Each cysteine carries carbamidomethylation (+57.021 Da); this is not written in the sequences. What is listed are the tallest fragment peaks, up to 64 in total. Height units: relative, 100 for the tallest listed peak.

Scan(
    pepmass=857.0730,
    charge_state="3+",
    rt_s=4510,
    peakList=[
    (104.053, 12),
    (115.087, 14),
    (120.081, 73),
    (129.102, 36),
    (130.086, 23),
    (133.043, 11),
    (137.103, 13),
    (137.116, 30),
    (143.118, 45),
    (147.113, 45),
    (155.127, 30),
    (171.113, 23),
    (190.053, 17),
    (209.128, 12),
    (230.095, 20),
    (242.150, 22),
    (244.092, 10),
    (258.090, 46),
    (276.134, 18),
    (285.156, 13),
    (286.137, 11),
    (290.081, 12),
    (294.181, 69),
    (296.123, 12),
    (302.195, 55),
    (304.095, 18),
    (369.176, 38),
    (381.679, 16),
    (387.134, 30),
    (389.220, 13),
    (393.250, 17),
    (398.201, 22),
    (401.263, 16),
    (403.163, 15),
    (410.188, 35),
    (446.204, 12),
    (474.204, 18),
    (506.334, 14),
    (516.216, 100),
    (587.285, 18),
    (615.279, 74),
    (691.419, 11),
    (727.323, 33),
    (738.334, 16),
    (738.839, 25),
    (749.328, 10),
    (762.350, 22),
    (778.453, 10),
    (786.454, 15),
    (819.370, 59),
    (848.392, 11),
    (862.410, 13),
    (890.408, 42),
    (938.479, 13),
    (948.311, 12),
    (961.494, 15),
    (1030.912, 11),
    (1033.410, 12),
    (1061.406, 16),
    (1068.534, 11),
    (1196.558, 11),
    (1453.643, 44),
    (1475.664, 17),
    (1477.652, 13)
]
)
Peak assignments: no assignments
Proposed peptides: no confident match
Observed mass: 2568.197 Da

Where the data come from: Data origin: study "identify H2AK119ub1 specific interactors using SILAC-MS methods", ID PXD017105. Organism(s): Homo sapiens. The study seeks nuclear proteins that bind specifically to nucleosomes carrying H2A lysine 119 monoubiquitination. Immobilised unmodified H2A or H2AK119ub1 mononucleosomes were incubated with SILAC light or heavy 293T nuclear extracts, and the pull-downs were combined and analysed in forward and label-swapped reverse experiments, each in duplicate. Experimental condition: strain: HEK293T; material: nuclear extract pull-down; extract: mononucleosome pull-down, in-gel digest; bait: H2AK119ub1 mononucleosome and unmodified H2A mononucleosome mixed. Digestion of the proteins employed trypsin. Run on Q Exactive, fragmented with HCD.